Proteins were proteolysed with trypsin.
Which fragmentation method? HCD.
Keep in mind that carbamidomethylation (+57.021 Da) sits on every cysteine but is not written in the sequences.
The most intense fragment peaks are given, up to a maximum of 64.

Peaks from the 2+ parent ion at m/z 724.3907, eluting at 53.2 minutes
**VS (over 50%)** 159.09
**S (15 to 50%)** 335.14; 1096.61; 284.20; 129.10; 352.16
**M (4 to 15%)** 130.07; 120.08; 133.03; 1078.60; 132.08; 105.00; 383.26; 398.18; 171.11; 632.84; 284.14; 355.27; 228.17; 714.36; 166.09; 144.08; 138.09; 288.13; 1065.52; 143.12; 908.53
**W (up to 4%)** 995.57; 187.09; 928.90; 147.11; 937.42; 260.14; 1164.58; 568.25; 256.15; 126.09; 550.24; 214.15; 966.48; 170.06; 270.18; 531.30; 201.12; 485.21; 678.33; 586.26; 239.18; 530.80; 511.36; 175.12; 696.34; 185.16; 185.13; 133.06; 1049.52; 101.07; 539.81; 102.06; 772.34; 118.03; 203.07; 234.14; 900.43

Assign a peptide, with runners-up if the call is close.
LGIVKPWNSTWF
Probability correct: 99%

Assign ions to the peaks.
166.09: y1, 352.16: y2, 937.42: y7, 1065.52: y8, 1164.58: y9, 171.11: b2, 284.20: b3, 383.26: b4, 511.36: b5, 908.53: b8, 995.57: b9, 1096.61: b10, 1078.60: b10-H2O, 539.81: b10-H2O^2, 632.84: b11-H2O^2, 143.12: a2, 355.27: a4, 228.17: VK internal, 256.15: PW-CO internal, 260.14: TW-CO internal, 270.18: GIV internal, 284.14: PW internal, 288.13: TW internal, 398.18: PWN internal, 485.21: PWNS internal, 586.26: PWNST internal, 772.34: PWNSTW internal, 120.08: imm F, 159.09: imm W

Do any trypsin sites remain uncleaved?
Count: 0.

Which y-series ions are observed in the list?
y1, y2, y7, y8 and y9.